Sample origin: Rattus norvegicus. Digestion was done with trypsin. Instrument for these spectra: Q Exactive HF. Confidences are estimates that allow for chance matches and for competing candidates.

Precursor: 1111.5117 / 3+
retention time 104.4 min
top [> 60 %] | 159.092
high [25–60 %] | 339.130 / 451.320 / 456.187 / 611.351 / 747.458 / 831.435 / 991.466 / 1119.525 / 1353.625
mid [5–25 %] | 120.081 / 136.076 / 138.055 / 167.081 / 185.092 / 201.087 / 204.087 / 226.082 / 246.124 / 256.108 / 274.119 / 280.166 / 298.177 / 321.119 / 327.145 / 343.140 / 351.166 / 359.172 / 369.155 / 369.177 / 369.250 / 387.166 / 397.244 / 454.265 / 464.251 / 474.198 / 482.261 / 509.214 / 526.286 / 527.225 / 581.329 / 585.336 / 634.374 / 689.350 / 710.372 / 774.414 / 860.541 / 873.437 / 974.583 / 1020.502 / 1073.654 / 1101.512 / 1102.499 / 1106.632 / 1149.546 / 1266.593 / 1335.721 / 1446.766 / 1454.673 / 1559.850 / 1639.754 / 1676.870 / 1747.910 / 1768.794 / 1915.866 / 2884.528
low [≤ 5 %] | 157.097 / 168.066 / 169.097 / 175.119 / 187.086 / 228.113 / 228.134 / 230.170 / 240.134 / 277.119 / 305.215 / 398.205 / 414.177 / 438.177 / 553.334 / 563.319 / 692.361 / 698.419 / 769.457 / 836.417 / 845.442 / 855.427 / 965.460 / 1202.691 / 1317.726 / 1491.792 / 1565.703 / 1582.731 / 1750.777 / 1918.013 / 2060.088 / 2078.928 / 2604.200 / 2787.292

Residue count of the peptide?
26 residues in total.

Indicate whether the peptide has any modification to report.
Yes, it bears acetylation on the N-terminus, carbamidomethylation on C22, carbamidomethylation on C25 and a TMTpro tag on K26.

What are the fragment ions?
451.320 = y1, 611.351 = y2, 774.414 = y3, 831.435 = y4, 991.466 = y5, 1119.525 = y6, 1266.593 = y7, 1353.625 = y8, 1454.673 = y9, 1582.731 = y10, 1639.754 = y11, 1768.794 = y12, 1915.866 = y13, 2078.928 = y14, 2604.200 = y19, 201.087 = b2, 387.166 = b3, 474.198 = b4, 1102.499 = y6-NH3, 1565.703 = y10-NH3, 369.155 = b3-H2O, 456.187 = b4-H2O, 527.225 = b5-H2O, 359.172 = a3, 157.097 = int(PS-CO), 167.081 = int(PS-H2O), 169.097 = int(AP), 185.092 = int(PS), 246.124 = int(SW-CO), 256.108 = int(SW-H2O), 274.119 = int(SW), 277.119 = int(FE), 280.166 = int(PSL-H2O), 298.177 = int(PSL), 369.177 = int(PSPS), 397.244 = int(PSLV), 482.261 = int(PSPSL), 526.286 = int(PSLVE), 581.329 = int(PSPSLV), 689.350 = int(PSLVEY), 120.081 = imm F, 136.076 = imm Y, 159.092 = imm W, 305.215 = tag ion

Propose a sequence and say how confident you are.
[Acetyl]-ASWSAPSPSLVEYFEGQTSFQC[Carbamidomethyl]GYC[Carbamidomethyl]K[TMTpro] - very high

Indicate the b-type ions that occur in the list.
b2, b3 and b4.

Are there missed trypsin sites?
It has none.

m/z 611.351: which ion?
Identity of m/z 611.351: y2 - the last 2 residues (CK), charge 1+.